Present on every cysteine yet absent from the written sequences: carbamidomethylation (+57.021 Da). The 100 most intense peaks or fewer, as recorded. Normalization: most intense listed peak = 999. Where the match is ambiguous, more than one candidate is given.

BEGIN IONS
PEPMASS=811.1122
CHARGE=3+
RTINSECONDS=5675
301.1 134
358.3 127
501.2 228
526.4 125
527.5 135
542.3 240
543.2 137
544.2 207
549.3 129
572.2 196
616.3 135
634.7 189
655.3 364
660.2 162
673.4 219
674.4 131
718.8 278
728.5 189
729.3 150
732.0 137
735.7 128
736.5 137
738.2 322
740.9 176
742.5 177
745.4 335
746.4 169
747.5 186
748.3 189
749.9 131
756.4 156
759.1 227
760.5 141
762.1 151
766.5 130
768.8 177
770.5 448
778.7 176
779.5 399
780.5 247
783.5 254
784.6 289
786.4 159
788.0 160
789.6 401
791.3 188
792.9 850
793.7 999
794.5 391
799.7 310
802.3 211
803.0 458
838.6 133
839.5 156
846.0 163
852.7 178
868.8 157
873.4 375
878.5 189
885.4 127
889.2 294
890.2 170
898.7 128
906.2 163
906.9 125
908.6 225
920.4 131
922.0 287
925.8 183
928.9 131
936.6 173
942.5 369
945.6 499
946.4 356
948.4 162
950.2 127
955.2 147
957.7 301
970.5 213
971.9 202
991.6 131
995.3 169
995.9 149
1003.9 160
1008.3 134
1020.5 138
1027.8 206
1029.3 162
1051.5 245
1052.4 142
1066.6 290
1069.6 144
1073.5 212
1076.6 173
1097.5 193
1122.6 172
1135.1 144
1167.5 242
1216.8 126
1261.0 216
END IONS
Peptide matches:
#1 LDTLVLTANPLIFM(+15.99)AETALSGPK - firm
Modified residues: oxidation on M14 | Molecular formula: C110H183N25O34S | Precursor mass error: +2.8 ppm | Intensity explained: 20% | Backbone bonds with an ion: 13 of 22 | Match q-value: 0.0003 | From protein: CD180 antigen (Cd180, Q62192) | Order not shown by the fragments: L1-T3, N9-I12, F13-M14, L19-S20, G21-K23
Annotation:
301.1: y3
501.2: y5
572.2: y6
673.4: y7
802.3: y8
873.4: y9
1167.5: y11
803.0: y15++
838.6: y16++
889.2: y17++
945.6: y18++
995.3: y19++
1051.5: y20++
542.3: b5
655.3: b6
756.4: b7
1020.5: y10 or b10-H2O

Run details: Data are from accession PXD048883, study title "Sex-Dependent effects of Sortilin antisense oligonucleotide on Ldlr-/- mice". This sample is of Mus musculus origin. Experimental condition: material: aortic arch; genotype: Ldlr knockout; medium: high-fat diet; time: 15 weeks of treatment; treatment: control antisense oligonucleotide (ASO-CT). The sample was digested using trypsin. Run on Orbitrap Fusion Lumos, fragmented with CID. The fragment scans are low resolution (about ±0.5 m/z).